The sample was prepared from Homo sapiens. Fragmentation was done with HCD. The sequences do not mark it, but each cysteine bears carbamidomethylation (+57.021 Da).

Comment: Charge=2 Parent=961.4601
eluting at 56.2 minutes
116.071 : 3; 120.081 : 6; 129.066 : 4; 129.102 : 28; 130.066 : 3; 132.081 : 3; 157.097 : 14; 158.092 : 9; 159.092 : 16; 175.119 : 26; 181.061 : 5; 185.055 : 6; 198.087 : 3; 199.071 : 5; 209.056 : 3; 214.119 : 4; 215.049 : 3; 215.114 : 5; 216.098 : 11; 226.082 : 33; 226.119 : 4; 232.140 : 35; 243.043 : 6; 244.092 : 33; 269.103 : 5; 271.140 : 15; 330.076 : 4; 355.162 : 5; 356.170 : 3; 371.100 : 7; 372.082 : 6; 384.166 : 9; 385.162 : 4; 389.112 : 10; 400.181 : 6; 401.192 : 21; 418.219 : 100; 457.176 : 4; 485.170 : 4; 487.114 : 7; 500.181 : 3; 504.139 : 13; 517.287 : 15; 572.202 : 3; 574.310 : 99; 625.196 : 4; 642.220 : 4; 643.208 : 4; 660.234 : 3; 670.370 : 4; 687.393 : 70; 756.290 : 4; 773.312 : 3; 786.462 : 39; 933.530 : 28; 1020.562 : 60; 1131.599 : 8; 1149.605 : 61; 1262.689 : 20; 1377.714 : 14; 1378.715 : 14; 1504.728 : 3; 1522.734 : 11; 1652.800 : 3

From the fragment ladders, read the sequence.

Precursor (2+) at m/z 961.4601: neutral mass 1920.906 Da.

Take water plus a proton (19.018) as the start and read the y series from the C-terminus:
y1 175.119: +156.101 = R
y2 232.140: +57.021 = G
y3 418.219: +186.079 = W
y4 517.287: +99.068 = V
y5 574.310: +57.023 = G
y6 687.393: +113.083 = L/I
y7 786.462: +99.069 = V
y8 933.530: +147.068 = F
y9 1020.562: +87.032 = S
y10 1149.605: +129.043 = E
y11 1262.689: +113.084 = L/I
y12 1377.714: +115.025 = D
Intact peptide (MH+) less the final y ion: 544.20 = an unread stretch

In the b series, reading runs from the N-terminus and begins at a proton (1.007):
b 660.234: +659.227 = an unread stretch
b 773.312: +113.078 = L/I

So far the sequence reads {544.20}DLESFVLGVWGR, with masses in place of the unread parts. Mass does not tell L from I, so L stands for either.

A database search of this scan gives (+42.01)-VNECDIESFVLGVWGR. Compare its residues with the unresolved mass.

The gap of 544.20 is (+42.01)-VNEC(+57.02), calculated 544.195.
The peptide's calculated mass is 1920.904 Da.

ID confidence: 99%
Assignments:
  418.219 y3
  574.310 y5
  687.393 y6
  1149.605 y10
  1020.562 y9
  786.462 y7
  232.140 y2
  226.082 int. NE-18
  244.092 int. NE
  933.530 y8
  129.102 int. GV-28
  175.119 y1
  401.192 y3-17
  1262.689 y11
  159.092 imm(W)
  517.287 y4
  157.097 int. GV
  1378.715 y12 13C
  1377.714 y12
  216.098 int. NE-28
  158.092 y1-17
  1131.599 y10-18
  120.081 imm(F)
  215.114 y2-17
  642.220 b5-18
  643.208 b5-17
  756.290 b6-17
  670.370 y6-17
  773.312 b6
  660.234 b5